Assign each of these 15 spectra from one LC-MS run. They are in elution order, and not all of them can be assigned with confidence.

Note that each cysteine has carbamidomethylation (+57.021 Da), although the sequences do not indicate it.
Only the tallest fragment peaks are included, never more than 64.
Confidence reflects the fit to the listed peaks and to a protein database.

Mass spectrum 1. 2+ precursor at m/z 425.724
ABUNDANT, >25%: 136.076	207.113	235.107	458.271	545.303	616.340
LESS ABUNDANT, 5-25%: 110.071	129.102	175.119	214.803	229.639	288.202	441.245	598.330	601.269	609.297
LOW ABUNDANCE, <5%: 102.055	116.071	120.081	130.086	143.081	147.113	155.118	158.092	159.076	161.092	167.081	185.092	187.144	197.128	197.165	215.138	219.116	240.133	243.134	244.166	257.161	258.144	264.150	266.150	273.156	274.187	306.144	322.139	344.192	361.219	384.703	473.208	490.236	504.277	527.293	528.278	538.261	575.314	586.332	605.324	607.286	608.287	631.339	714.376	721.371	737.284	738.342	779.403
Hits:
1) ASFSPSVR, 0.98
Share of listed intensity explained: 24%; Cleavages seen: 7 of 7; Measured neutral mass: 849.433 Da
Peaks accounted for: 120.081 is F immonium, 158.092 is y1-17, 159.076 is b2, 175.119 is y1, 229.639 is y4^2+, 257.161 is y2-17, 264.150 is y5-18^2+, 273.156 is y5^2+, 274.187 is y2, 306.144 is b3, 322.139 is int(SFS), 344.192 is y3-17, 361.219 is y3, 441.245 is y4-17, 458.271 is y4, 527.293 is y5-18, 528.278 is y5-17, 545.303 is y5, 779.403 is y7
Another precursor seems to contribute: SRNDQVATDIR (3+, m/z 425.55): 288.202 is y2, 473.208 is b4, 504.277 is y4, 575.314 is y5, 601.269 is b5

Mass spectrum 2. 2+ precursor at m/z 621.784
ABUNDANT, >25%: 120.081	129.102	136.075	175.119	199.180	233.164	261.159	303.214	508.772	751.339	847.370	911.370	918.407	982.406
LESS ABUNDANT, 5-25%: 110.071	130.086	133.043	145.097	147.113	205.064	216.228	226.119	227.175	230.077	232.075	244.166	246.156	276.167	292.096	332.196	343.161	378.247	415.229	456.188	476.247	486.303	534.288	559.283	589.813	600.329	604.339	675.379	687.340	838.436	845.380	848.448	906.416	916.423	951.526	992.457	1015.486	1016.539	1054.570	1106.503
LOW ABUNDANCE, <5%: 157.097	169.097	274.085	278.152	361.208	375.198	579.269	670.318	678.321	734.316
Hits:
1) FLACQM[Oxidation]TEAR, 0.95
Share of listed intensity explained: 48%; Cleavages seen: 7 of 9; Measured neutral mass: 1241.553 Da
Peaks accounted for: 120.081 is F immonium, 133.043 is C(cam) immonium, 175.119 is y1, 233.164 is a2, 246.156 is y2, 261.159 is b2, 332.196 is b3, 375.198 is y3, 456.188 is y7^2+, 476.247 is y4, 559.283 is y5-64, 687.340 is y6-64, 734.316 is y6-17, 751.339 is y6, 847.370 is y7-64, 911.370 is y7, 918.407 is y8-64, 982.406 is y8

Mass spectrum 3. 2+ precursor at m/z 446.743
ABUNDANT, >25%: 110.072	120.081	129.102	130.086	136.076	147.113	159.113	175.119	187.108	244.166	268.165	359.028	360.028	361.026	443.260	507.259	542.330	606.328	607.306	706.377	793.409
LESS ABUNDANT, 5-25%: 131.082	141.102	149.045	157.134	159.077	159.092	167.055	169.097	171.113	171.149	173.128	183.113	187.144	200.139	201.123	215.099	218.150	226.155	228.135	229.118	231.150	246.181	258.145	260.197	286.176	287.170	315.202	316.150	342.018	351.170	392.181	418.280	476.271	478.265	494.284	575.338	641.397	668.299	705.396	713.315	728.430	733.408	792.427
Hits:
1) VSVEYAPK, 0.98
Share of listed intensity explained: 44%; Cleavages seen: 7 of 7; Measured neutral mass: 891.471 Da
Peaks accounted for: 129.102 is y1-18, 130.086 is y1-17, 136.076 is Y immonium, 147.113 is y1, 159.113 is a2, 169.097 is b2-18, 187.108 is b2, 226.155 is y2-18, 244.166 is y2, 268.165 is b3-18, 286.176 is b3, 315.202 is y3, 316.150 is int(SVE), 392.181 is int(VEY), 478.265 is y4, 607.306 is y5, 706.377 is y6, 793.409 is y7

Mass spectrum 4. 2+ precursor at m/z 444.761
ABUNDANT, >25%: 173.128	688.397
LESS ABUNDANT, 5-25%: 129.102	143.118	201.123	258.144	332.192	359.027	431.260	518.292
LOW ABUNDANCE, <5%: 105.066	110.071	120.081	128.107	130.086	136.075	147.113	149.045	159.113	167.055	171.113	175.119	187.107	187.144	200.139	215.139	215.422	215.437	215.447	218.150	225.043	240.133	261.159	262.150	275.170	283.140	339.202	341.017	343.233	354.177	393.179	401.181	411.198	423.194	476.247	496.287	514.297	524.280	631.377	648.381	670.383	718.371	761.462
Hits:
1) SIGLSVGGAK, 0.99
Share of listed intensity explained: 78%; Cleavages seen: 8 of 9; Measured neutral mass: 887.507 Da
Peaks accounted for: 129.102 is y1-18, 130.086 is y1-17, 143.118 is int(IG-28), 147.113 is y1, 159.113 is int(SV-28), 171.113 is int(IG), 173.128 is a2, 187.107 is int(SV), 200.139 is y2-18, 201.123 is b2, 218.150 is y2, 240.133 is b3-18, 258.144 is b3, 275.170 is y3, 332.192 is y4, 431.260 is y5, 518.292 is y6, 631.377 is y7, 670.383 is y8-18, 688.397 is y8

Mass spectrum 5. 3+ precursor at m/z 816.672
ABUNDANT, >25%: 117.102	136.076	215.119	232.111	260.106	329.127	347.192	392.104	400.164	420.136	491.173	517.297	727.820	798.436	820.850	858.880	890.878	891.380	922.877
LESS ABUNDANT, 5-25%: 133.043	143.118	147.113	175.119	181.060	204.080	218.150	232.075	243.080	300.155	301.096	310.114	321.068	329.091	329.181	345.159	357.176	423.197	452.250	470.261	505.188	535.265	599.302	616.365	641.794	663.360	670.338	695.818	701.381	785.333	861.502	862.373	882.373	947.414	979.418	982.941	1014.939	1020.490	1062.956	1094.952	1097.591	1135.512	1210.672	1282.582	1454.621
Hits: no confident match
Measured neutral mass: 2446.994 Da

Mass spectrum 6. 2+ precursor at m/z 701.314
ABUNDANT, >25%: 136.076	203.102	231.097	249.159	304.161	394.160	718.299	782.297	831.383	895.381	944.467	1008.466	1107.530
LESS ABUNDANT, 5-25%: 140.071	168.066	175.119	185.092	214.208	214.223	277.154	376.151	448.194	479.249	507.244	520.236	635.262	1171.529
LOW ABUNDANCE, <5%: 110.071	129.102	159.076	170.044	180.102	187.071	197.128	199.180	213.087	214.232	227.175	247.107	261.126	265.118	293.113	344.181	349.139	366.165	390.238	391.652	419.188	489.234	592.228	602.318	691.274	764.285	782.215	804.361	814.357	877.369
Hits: none found
Measured neutral mass: 1400.613 Da

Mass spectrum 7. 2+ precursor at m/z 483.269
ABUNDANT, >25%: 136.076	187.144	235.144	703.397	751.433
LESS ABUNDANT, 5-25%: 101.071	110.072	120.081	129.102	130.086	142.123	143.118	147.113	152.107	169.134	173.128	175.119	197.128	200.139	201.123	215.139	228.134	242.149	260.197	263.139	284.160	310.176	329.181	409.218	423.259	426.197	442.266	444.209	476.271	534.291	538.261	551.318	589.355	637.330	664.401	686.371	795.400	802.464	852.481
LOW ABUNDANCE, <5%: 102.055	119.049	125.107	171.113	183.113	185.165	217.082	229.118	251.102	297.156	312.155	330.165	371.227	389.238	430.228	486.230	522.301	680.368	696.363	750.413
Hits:
1) YVNLSELK, 0.99
Share of listed intensity explained: 52%; Cleavages seen: 7 of 7; Measured neutral mass: 964.523 Da
Peaks accounted for: 102.055 is E immonium, 129.102 is y1-18, 130.086 is y1-17, 136.076 is Y immonium, 147.113 is y1, 173.128 is int(LS-28), 183.113 is int(LS-18), 200.139 is int(NL-28), 201.123 is int(LS), 217.082 is int(SE), 228.134 is int(NL), 235.144 is a2, 260.197 is y2, 263.139 is b2, 312.155 is int(LSE-18), 330.165 is int(LSE), 371.227 is y3-18, 389.238 is y3, 444.209 is int(NLSE), 476.271 is y4, 589.355 is y5, 686.371 is y6-17, 703.397 is y6, 802.464 is y7

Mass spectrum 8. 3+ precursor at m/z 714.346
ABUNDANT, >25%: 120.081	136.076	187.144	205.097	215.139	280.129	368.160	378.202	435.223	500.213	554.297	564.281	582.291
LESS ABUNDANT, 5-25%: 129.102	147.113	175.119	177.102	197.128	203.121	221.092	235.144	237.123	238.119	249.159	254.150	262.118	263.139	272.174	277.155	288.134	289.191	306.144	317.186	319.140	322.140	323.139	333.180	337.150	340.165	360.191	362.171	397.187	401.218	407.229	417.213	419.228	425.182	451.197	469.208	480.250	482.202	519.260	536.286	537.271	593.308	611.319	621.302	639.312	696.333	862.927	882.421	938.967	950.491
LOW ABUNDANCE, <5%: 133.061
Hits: unidentified
Measured neutral mass: 2140.016 Da

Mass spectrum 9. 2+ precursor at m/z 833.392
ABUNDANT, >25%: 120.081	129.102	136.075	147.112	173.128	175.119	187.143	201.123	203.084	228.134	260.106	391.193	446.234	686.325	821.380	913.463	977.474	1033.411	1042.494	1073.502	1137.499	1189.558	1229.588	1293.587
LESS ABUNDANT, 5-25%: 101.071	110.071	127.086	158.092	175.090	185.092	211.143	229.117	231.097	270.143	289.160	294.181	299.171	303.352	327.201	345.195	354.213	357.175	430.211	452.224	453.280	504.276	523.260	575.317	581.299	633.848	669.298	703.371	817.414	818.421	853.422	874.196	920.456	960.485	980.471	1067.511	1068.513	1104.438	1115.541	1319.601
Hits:
1) AMGLGVCGVDM[Oxidation]IPSSR, 0.99
Share of listed intensity explained: 39%; Cleavages seen: 10 of 15; Measured neutral mass: 1664.769 Da
Peaks accounted for: 158.092 is y1-17, 175.090 is a2, 175.119 is y1, 203.084 is b2, 228.134 is int(GLG), 260.106 is b3, 327.201 is int(GLGV), 430.211 is b5, 446.234 is y4, 821.380 is y7, 920.456 is y8, 977.474 is y9, 1073.502 is y10-64, 1137.499 is y10, 1229.588 is y12-64, 1293.587 is y12

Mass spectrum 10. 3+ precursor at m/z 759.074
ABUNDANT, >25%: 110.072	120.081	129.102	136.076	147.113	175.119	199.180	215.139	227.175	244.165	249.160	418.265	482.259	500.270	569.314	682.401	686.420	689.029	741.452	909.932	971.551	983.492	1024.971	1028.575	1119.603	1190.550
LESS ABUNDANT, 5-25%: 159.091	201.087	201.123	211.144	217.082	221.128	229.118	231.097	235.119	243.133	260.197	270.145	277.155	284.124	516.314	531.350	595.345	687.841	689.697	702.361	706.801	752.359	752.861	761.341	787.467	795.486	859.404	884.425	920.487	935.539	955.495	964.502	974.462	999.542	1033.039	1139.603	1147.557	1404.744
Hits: none found
Measured neutral mass: 2274.200 Da

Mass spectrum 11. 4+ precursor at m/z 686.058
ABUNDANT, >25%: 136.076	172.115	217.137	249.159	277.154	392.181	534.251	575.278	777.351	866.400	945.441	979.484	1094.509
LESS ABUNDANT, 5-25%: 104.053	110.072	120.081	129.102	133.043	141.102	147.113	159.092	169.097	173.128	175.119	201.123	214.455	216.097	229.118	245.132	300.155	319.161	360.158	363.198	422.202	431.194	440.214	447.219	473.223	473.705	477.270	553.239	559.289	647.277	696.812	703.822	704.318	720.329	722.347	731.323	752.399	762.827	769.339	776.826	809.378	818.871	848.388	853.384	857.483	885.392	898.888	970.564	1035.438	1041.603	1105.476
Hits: unassigned
Measured neutral mass: 2740.203 Da
Some peaks fit a peptide that may have been co-isolated: YIDIGSFPDTSR (2+, m/z 685.83): 175.119 is y1, 277.154 is b2, 363.198 is y3, 392.181 is b3, 575.278 is y5, 722.347 is y6, 809.378 is y7, 866.400 is y8, 979.484 is y9, 1094.509 is y10

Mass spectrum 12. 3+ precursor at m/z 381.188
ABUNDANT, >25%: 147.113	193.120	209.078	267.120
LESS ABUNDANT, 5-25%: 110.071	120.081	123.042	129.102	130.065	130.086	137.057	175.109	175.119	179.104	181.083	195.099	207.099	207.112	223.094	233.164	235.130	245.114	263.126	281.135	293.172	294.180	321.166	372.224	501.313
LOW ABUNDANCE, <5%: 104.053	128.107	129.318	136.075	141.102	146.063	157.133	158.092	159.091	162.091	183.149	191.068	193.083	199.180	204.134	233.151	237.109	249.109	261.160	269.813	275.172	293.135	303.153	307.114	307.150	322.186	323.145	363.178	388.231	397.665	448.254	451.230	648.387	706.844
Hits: not identified
Measured neutral mass: 1140.542 Da

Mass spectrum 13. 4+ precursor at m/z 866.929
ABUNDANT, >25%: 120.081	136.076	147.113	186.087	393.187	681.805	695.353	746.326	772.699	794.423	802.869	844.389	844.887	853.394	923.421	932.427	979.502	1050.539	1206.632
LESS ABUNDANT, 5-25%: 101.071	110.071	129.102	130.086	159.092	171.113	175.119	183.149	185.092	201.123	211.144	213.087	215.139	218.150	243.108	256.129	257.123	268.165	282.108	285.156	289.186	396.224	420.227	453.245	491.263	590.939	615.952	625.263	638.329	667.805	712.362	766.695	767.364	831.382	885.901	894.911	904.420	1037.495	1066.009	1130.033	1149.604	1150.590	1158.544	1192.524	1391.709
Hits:
1) TPGHPEYGHTDGVEITTGPLGQGIANAVGFAMAAK, 0.90
Share of listed intensity explained: 54%; Cleavages seen: 13 of 34; Measured neutral mass: 3463.687 Da
Peaks accounted for: 101.071 is Q immonium, 110.071 is H immonium, 120.081 is F immonium, 129.102 is y1-18, 130.086 is y1-17, 136.076 is Y immonium, 147.113 is y1, 171.113 is a2, 183.149 is int(PL-28), 186.087 is int(GQ), 201.123 is y2-17, 211.144 is int(PL), 215.139 is int(IT), 218.150 is y2, 243.108 is int(GQG), 256.129 is b3, 257.123 is int(ANA), 268.165 is int(GPL), 285.156 is int(NAV), 289.186 is y3, 393.187 is b4, 396.224 is int(PLGQ), 420.227 is y4, 453.245 is int(PLGQG), 491.263 is y5, 625.263 is b12^2+, 638.329 is y6, 695.353 is y7, 794.423 is y8, 979.502 is y10, 1050.539 is y11

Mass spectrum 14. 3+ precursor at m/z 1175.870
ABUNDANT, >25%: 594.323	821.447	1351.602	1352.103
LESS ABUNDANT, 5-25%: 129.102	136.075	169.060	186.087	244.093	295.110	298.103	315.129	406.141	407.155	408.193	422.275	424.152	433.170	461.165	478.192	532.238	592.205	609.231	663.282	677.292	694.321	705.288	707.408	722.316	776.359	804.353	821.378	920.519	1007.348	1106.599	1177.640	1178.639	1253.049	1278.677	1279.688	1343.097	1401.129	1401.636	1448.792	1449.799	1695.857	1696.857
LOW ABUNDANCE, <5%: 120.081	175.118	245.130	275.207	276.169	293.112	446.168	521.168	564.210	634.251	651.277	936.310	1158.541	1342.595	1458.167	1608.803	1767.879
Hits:
1) ATEYM[Oxidation]LVPTSCSNCEASCGLTAWVNIGDFKK, 0.90
Share of listed intensity explained: 41%; Cleavages seen: 14 of 30; Measured neutral mass: 3524.588 Da
Peaks accounted for: 120.081 is F immonium, 129.102 is y1-18, 136.075 is Y immonium, 275.207 is y2, 422.275 is y3, 446.168 is int(PTSC), 594.323 is y5, 707.408 is y6, 821.447 is y7, 920.519 is y8, 1106.599 is y9, 1177.640 is y10, 1178.639 is y10 isotope, 1278.677 is y11, 1279.688 is y11 isotope, 1342.595 is y24-18^2+, 1343.097 is y24-17^2+, 1351.602 is y24^2+, 1401.129 is y25^2+, 1401.636 is y25^2+ isotope, 1448.792 is y13, 1449.799 is y13 isotope, 1608.803 is y14, 1695.857 is y15, 1696.857 is y15 isotope

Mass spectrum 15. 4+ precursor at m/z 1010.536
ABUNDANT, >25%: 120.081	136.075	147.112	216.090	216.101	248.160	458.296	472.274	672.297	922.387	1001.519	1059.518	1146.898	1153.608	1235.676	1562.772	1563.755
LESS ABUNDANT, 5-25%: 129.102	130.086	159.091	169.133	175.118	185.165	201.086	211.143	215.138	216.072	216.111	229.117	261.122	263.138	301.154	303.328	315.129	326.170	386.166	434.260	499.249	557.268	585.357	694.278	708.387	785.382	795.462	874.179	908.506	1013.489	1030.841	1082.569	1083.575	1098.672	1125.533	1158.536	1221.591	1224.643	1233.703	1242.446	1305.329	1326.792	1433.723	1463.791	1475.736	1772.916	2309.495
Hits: unknown
Measured neutral mass: 4038.115 Da

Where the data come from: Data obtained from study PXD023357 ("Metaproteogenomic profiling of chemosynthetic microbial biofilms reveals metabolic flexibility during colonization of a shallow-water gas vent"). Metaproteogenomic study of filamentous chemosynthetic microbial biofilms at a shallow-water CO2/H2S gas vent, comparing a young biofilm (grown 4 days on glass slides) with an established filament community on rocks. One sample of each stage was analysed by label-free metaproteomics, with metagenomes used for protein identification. Proteins extracted in Laemmli buffer with DTT, sonication, 95 °C, then urea; SDS-PAGE in-gel tryptic digest; label-free nanoLC-MS/MS on C18 with Q Exactive HF, data-dependent top-20 HCD; X!Tandem search against metagenomes. Sample details: organism: microbial mat metagenome (Epsilon- and Gammaproteobacteria); material: filamentous microbial biofilm; setting: shallow-water marine gas vent, about 3 m depth; extract: total protein, Laemmli buffer and urea, in-gel trypsin digest; method: label-free nanoLC-MS/MS, C18, Q Exactive HF, data-dependent acquisition. The protein sample was treated with trypsin for digestion.